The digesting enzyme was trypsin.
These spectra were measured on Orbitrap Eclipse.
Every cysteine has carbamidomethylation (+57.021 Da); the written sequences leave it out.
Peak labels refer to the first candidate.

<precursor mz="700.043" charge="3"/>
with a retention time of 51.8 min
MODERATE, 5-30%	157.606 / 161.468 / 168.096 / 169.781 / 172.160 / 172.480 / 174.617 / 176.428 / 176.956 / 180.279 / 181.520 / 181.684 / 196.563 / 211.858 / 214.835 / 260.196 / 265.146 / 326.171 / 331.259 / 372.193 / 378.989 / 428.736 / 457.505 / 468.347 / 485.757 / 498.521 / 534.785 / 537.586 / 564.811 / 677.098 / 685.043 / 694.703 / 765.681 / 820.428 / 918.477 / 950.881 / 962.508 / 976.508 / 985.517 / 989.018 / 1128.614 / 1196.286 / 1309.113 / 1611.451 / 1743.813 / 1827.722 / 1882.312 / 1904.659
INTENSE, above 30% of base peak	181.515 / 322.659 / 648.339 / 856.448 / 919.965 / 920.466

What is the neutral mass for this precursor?
2097.107 Da, which is the difference m/z − 1.00728 multiplied by 3.

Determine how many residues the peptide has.
Peptide length = 18 residues.

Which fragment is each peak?
260.196 y2 +LK
918.477 y8
1128.614 y10 +PL
564.811 y10++
265.146 b4++
322.659 b5++ +D
372.193 b6++ +V
428.736 b7++ +I
485.757 b8++ +N
648.339 b11++ +PLD
919.965 b16++
976.508 b17++ +L
962.508 y17-H2O++
326.171 int PLD
920.466 b16++ isotope

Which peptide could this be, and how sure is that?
{"RRTDDVINPLDITEAELK": "99%"}

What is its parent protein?
UspA domain-containing protein (CHLRE_03g211521v5, A0A2K3DZW6), residues 20 to 37.

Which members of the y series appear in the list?
y2, y8 and y10.

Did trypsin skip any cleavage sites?
2 in total, after R1 and R2.